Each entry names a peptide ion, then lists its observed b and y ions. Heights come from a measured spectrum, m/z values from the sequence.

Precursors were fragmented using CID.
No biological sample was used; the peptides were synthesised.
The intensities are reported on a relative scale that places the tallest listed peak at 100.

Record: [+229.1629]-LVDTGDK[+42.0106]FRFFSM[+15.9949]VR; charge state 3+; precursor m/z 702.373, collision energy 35
274.187/2 <y2>
343.254/8 <b1>
442.323/6 <b2>
500.779/2 <b7(2+)>
508.255/2 <y4>
553.284/1 <y8(2+)>
557.350/90 <b3>
574.313/2 <b8(2+)>
638.337/71 <y9(2+)>
652.364/12 <b9(2+)>
655.323/5 <y5>
658.397/5 <b4>
715.419/2 <b5>
724.361/4 <y11(2+)>
725.898/5 <b10(2+)>
774.885/100 <y12(2+)>
799.432/8 <b11(2+)>
802.392/7 <y6>
830.446/52 <b6>
832.398/10 <y13(2+)>
842.948/9 <b12(2+)>
881.933/12 <y14(2+)>
916.466/16 <b13(2+)>
966.000/9 <b14(2+)>
1000.551/7 <b7>
1147.620/1 <b8>

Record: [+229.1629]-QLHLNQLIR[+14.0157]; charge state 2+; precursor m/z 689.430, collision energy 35
302.219/2 <y2>
358.229/57 <b1>
361.232/5 <b4(2+)>
415.303/2 <y3>
418.253/12 <b5(2+)>
454.277/3 <y7(2+)>
471.313/30 <b2>
482.282/100 <b6(2+)>
510.819/3 <y8(2+)>
538.824/47 <b7(2+)>
543.361/8 <y4>
595.366/23 <b8(2+)>
608.372/32 <b3>
657.404/48 <y5>
721.456/19 <b4>
770.488/30 <y6>
835.499/12 <b5>
907.547/52 <y7>
963.557/8 <b6>
1020.631/47 <y8>
1076.641/15 <b7>
1189.725/31 <b8>

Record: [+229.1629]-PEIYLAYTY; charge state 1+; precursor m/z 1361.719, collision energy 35
456.266/16 <b2>
569.350/23 <b3>
732.413/48 <b4>
845.497/66 <b5>
916.534/100 <b6>
1079.597/80 <b7>
1180.645/45 <b8>

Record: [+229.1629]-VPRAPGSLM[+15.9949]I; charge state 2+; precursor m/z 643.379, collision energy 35
329.239/43 <b1>
504.314/14 <b8(2+)>
577.831/57 <b9(2+)>
957.519/100 <y9>

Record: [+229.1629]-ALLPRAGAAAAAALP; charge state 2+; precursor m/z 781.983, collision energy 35
414.291/1 <b2>
527.375/2 <b3>
596.872/5 <b11(2+)>
632.390/20 <b12(2+)>
667.909/84 <b13(2+)>
724.451/100 <b14(2+)>
1036.590/2 <y12>
1263.773/1 <b12>
1334.811/4 <b13>
1447.895/1 <b14>